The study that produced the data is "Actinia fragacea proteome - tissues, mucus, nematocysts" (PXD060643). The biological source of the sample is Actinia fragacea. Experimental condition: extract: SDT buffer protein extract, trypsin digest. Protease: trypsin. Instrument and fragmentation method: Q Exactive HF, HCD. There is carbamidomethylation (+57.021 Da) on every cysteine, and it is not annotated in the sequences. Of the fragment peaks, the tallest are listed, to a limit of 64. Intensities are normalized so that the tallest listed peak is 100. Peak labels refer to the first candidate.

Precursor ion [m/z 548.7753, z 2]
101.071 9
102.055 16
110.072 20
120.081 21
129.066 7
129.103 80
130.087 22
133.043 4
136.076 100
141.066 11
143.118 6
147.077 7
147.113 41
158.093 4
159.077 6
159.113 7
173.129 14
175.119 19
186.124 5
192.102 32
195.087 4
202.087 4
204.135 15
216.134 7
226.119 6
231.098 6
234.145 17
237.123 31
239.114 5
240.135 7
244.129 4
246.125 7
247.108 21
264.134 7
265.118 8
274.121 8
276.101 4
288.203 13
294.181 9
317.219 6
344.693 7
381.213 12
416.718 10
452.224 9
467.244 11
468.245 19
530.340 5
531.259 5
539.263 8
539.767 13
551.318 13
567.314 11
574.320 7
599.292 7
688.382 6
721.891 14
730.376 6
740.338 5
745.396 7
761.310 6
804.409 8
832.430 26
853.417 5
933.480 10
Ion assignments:
  110.07 imm(H)
  120.08 imm(F)
  129.10 y1-18
  130.09 y1-17
  136.08 imm(Y)
  147.11 y1
  195.09 internal-GH
  216.13 y2-18
  234.15 y2
  237.12 a2
  247.11 b2-18
  265.12 b2
  344.69 y6^2+
  381.21 y3
  416.72 y8^2+
  467.24 y9^2+
  539.77 prec-18^2+
  551.32 y5
  688.38 y6
  745.40 y7
  832.43 y8
  933.48 y9
Proposed peptide: YTSGHGLFSK
Chance of being right: 0.99
Mods: none | Calculated mass: 1095.5349 Da | Precursor error: +1.0 ppm | Cleavages seen: 8 of 9 | Protein match: Uncharacterized protein LOC116291000 (LOC116291000, A0A6P8HMV8) | Neutral mass: 1095.536 Da | Residues the ladder does not order: G6-L7